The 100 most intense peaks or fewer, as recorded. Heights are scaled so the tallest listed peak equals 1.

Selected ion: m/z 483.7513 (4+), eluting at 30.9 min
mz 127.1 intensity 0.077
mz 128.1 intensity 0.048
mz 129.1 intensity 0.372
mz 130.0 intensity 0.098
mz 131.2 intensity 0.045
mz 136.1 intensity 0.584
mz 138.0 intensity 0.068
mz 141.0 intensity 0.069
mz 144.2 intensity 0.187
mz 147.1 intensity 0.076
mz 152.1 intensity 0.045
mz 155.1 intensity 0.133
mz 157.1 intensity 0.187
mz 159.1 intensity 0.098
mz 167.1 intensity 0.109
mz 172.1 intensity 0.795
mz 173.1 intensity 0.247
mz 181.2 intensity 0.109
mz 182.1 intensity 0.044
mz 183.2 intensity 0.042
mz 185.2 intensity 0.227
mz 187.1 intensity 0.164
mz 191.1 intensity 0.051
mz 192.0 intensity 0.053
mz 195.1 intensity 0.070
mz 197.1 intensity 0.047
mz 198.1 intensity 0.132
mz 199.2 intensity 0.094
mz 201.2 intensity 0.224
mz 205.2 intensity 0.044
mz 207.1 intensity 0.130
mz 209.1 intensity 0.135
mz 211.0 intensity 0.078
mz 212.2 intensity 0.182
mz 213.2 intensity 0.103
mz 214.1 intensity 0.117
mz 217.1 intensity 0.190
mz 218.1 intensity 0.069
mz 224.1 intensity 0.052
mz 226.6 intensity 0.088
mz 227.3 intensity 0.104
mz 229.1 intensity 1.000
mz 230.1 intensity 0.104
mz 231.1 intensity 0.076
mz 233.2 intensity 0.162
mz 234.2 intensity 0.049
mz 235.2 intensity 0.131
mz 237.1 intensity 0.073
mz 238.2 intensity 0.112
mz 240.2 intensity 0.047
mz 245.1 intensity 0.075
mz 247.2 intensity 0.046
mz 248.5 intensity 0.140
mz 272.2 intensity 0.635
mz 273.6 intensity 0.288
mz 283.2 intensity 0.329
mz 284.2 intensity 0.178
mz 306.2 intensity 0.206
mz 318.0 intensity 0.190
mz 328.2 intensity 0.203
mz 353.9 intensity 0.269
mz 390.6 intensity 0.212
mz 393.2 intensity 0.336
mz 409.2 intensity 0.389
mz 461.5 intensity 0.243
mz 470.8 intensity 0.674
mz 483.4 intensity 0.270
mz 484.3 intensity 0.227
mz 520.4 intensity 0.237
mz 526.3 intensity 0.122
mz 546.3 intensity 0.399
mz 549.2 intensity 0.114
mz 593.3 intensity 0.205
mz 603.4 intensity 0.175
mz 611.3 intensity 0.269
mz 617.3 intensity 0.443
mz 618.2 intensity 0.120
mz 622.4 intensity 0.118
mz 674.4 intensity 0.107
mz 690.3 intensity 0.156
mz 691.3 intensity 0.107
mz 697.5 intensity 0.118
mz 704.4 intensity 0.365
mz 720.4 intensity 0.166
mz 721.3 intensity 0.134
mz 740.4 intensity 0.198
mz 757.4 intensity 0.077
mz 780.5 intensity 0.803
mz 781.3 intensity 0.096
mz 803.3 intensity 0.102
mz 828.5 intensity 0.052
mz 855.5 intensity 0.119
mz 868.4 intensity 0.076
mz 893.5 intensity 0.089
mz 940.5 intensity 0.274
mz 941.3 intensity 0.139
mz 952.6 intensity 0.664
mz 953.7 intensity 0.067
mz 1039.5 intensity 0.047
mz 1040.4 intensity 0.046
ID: HRETSLTDVIYAHHPR
Estimated probability: 99%
Error: -0.1 ppm
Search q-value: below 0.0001
Precursor neutral mass: 1930.976 Da
Order not fixed by the main ion series: H1-E3, T4-S5, L6-D8, P15-R16
Assigned peaks:
136.1 → imm. Y
157.1 → y1-18
205.2 → y3^2
212.2 → b3^2
272.2 → y2
306.2 → b5^2
409.2 → y3
470.8 → b8^2
520.4 → b9^2
546.3 → y4
593.3 → b5-18
611.3 → b5
617.3 → y5
618.2 → y5 M+1
780.5 → y6
781.3 → y6 M+1
893.5 → y7
940.5 → b8
1039.5 → b9

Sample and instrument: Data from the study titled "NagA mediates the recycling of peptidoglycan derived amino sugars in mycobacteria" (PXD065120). Organism(s): Mycolicibacterium smegmatis. Sample details: material: whole cells; medium: Middlebrook 7H9; time: mid-exponential phase (OD600 0.8); genotype: wild type. Proteins were subjected to digestion with trypsin. Measurements were performed with Orbitrap Fusion as the instrument. MS2 resolution: low (0.5 m/z tolerance).